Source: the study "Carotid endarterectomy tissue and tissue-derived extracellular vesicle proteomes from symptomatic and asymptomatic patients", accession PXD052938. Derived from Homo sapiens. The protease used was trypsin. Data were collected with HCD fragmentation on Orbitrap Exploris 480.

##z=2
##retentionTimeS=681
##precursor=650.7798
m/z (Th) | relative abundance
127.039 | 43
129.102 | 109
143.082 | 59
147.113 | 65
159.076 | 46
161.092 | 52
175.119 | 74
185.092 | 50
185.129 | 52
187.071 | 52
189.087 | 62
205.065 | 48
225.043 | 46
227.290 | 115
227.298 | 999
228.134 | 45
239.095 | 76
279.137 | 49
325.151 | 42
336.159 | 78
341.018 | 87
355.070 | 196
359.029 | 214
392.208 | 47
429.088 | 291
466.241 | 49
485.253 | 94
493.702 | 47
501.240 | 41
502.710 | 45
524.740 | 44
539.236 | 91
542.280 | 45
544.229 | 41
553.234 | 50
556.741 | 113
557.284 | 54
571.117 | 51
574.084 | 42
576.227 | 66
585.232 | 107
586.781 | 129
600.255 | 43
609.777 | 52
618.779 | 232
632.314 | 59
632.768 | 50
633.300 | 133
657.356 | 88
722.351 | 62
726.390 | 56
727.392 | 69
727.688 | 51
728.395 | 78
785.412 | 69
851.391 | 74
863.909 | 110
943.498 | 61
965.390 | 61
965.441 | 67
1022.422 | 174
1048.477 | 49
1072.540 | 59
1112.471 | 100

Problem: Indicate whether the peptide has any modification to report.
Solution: Yes. To report: oxidation on M3 and oxidation on M10.

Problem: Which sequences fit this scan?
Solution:
#1 TSM[Oxidation]NERETGM[Oxidation]L (prob. 99%)

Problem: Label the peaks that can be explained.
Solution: 161.092 = a2 | 189.087 = b2 | 279.137 = y2 | 336.159 = y3 | 502.710 = b9-H2O(2+) | 524.740 = y9-CH4SO(2+) | 556.741 = y9(2+) | 576.227 = b10-H2O(2+) | 585.232 = b10(2+) | 600.255 = y10(2+) | 618.779 = prec-CH4SO(2+) | 722.351 = y6 | 851.391 = y7 | 965.441 = y8 | 1022.422 = b9 | 1048.477 = y9-CH4SO | 1112.471 = y9

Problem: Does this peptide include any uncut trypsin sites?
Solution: After R6; 1 in total.